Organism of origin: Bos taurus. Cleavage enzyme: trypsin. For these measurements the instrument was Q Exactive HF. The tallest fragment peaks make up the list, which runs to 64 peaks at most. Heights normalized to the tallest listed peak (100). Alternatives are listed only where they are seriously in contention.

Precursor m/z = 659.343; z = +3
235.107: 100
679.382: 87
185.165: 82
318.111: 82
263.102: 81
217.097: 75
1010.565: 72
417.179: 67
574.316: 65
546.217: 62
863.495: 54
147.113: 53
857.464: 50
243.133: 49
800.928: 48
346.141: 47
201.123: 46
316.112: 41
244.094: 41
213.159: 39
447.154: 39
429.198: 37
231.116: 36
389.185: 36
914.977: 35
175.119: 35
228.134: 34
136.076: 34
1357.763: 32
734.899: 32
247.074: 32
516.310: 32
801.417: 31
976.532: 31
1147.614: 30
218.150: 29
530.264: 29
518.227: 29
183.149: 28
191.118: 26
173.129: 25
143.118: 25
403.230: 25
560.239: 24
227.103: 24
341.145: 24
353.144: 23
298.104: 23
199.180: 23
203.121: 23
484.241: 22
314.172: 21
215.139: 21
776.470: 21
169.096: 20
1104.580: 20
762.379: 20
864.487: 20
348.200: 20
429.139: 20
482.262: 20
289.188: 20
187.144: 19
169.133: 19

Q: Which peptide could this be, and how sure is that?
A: FDLNEPLHFSFLLNAAK
Confidence: 90%

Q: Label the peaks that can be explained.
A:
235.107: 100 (a2)
679.382: 87 (y12^2+)
185.165: 82 (?)
318.111: 82 (?)
263.102: 81 (b2)
217.097: 75 (?)
1010.565: 72 (y9)
417.179: 67 (?)
574.316: 65 (y10^2+)
546.217: 62 (?)
863.495: 54 (y8)
147.113: 53 (y1)
857.464: 50 (y15^2+)
243.133: 49 (?)
800.928: 48 (y14^2+)
346.141: 47 (?)
201.123: 46 (y2-NH3)
316.112: 41 (?)
244.094: 41 (?)
213.159: 39 (?)
447.154: 39 (?)
429.198: 37 (?)
231.116: 36 (?)
389.185: 36 (?)
914.977: 35 (y16^2+)
175.119: 35 (?)
228.134: 34 (?)
136.076: 34 (?)
1357.763: 32 (y12)
734.899: 32 (y13-H2O^2+)
247.074: 32 (?)
516.310: 32 (y5)
801.417: 31 (?)
976.532: 31 (?)
1147.614: 30 (y10)
218.150: 29 (y2)
530.264: 29 (?)
518.227: 29 (?)
183.149: 28 (?)
191.118: 26 (?)
173.129: 25 (?)
143.118: 25 (?)
403.230: 25 (y4)
560.239: 24 (?)
227.103: 24 (?)
341.145: 24 (NEP internal)
353.144: 23 (?)
298.104: 23 (?)
199.180: 23 (?)
203.121: 23 (?)
484.241: 22 (?)
314.172: 21 (?)
215.139: 21 (?)
776.470: 21 (y7)
169.096: 20 (?)
1104.580: 20 (?)
762.379: 20 (?)
864.487: 20 (?)
348.200: 20 (PLH internal)
429.139: 20 (?)
482.262: 20 (?)
289.188: 20 (y3)
187.144: 19 (?)
169.133: 19 (?)

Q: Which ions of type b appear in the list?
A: b2.

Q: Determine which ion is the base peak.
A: Ion a2 is the peak at m/z 235.107: the first 2 residues (FD), charge 1+, minus CO.

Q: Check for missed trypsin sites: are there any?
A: There are none.

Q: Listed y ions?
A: y1, y2, y3, y4, y5, y7, y8, y9, y10, y12, y14, y15 and y16.